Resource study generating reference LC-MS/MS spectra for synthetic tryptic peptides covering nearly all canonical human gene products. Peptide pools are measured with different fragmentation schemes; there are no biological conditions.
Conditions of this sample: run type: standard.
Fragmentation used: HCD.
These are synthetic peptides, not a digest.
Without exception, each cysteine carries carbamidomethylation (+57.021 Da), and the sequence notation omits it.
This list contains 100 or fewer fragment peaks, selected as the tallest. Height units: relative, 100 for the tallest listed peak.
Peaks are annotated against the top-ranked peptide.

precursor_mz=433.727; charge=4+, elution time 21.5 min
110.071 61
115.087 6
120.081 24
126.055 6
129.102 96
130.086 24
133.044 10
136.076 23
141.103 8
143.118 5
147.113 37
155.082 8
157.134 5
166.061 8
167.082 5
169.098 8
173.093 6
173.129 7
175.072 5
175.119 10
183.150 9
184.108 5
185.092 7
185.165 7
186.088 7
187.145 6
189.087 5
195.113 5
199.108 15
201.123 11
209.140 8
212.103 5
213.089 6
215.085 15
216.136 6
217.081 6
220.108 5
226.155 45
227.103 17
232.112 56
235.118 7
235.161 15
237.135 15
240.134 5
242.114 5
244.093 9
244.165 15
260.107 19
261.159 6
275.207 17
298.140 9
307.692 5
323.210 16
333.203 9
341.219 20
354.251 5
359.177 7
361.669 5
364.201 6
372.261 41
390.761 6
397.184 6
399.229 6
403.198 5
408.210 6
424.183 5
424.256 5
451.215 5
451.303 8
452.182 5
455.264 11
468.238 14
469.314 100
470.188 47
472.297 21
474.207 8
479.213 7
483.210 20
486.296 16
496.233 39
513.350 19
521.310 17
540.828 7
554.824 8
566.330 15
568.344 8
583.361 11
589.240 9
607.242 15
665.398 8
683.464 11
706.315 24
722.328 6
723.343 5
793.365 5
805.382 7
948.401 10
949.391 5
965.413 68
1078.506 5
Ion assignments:
147.113  y(1) +K
275.207  y(2) +K
372.261  y(3) +P
469.314  y(4) +P
235.161  y(4)(2+)
583.361  y(5) +N
260.107  b(2) +CV
359.177  b(3) +V
496.233  b(4) +H
722.328  b(6) +PE
361.669  b(6)(2+)
793.365  b(7) +A
397.184  b(7)(2+)
965.413  b(9) +GD
483.210  b(9)(2+)
1078.506  b(10) +L
129.102  y(1)-H2O
130.086  y(1)-NH3
354.251  y(3)-H2O
451.303  y(4)-H2O
566.330  y(5)-NH3
474.207  b(9)-H2O(2+)
133.044  a(1)
232.112  a(2)
468.238  a(4)
244.093  int. AGD
298.140  int. PEA
323.210  int. PPK
470.188  int. PEAGD
110.071  immonium H
Peptide call: CVVHPEAGDLANPPKK
Confidence: firm
Mods: only the fixed ones; Molecular formula: C75H122N22O23S; Theoretical neutral mass: 1730.8774 Da; Bonds covered: 12 of 15